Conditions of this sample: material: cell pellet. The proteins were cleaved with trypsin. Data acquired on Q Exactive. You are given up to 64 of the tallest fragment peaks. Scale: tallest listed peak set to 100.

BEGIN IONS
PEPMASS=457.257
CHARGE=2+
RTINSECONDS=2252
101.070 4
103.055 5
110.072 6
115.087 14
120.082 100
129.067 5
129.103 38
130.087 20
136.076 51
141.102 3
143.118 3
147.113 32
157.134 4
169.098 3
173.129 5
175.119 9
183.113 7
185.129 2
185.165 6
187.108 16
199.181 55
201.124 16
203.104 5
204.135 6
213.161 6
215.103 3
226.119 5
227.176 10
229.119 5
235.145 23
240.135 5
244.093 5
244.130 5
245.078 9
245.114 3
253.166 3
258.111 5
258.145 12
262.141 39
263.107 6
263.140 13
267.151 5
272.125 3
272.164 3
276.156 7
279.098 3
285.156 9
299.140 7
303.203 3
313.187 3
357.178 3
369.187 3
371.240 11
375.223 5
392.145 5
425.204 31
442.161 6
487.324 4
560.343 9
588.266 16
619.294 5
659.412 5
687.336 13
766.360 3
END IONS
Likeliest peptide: LIVYYDK
Estimated confidence: 0.70
Other contenders: IIVYYDK (0.25)
What each peak is for the leading candidate:
ion	m/z
y(1)	147.113
y(2)	262.141
y(3)	425.204
y(4)	588.266
y(5)	687.336
b(2)	227.176
y(1)-H2O	129.103
y(1)-NH3	130.087
y(2)-H2O	244.130
y(2)-NH3	245.114
a(2)	199.181
YYD internal	442.161
imm(Y)	136.076
Looks chimeric with: AADVGADLVGKVEK [z=3] - b(3) 258.111, y(2) 276.156, b(4) 357.178, y(3) 375.223, y(5) 560.343, y(6) 659.412